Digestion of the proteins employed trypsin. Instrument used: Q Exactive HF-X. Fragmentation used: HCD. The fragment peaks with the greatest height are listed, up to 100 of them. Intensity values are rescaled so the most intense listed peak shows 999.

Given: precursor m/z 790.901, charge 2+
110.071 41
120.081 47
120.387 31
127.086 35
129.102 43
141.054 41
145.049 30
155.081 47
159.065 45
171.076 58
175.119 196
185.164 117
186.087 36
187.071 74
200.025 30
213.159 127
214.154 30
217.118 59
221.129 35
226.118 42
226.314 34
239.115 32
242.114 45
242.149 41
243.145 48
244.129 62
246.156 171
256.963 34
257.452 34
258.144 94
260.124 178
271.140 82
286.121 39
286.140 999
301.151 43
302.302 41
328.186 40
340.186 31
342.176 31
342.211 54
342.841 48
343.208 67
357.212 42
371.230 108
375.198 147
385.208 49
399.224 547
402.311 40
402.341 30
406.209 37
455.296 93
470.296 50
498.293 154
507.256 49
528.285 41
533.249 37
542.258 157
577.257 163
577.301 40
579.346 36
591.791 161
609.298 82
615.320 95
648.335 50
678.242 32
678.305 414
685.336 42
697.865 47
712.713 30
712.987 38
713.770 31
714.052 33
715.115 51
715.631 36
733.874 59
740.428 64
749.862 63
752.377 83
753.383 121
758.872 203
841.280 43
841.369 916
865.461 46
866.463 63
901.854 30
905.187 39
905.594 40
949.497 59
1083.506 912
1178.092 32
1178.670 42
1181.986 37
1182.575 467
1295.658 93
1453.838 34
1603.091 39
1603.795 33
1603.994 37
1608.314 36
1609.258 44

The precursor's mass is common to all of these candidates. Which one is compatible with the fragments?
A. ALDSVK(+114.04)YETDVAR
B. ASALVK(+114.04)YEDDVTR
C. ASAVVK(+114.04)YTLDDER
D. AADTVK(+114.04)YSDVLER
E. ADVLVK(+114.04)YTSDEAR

Answer: E

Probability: 99%
Explained peaks: {"y1": 175.12, "y2": 246.16, "y3": 375.20, "y5": 577.26, "y6": 678.31, "y7": 841.37, "y8": 1083.51, "y8 2+": 542.26, "y9": 1182.58, "y9 2+": 591.79, "y10": 1295.66, "y10 2+": 648.34, "y11 2+": 697.87, "b2": 187.07, "b3": 286.14, "b4": 399.22, "b5": 498.29, "b6": 740.43, "y8-H2O 2+": 533.25, "a3": 258.14, "a4": 371.23, "a5": 470.30, "VL-CO internal": 185.16, "VL internal": 213.16, "DVL internal": 328.19, "VK(+114.04) internal": 342.21, "K(+114.04)Y internal": 406.21, "LVK(+114.04) internal": 455.30, "K(+114.04)YT internal": 507.26}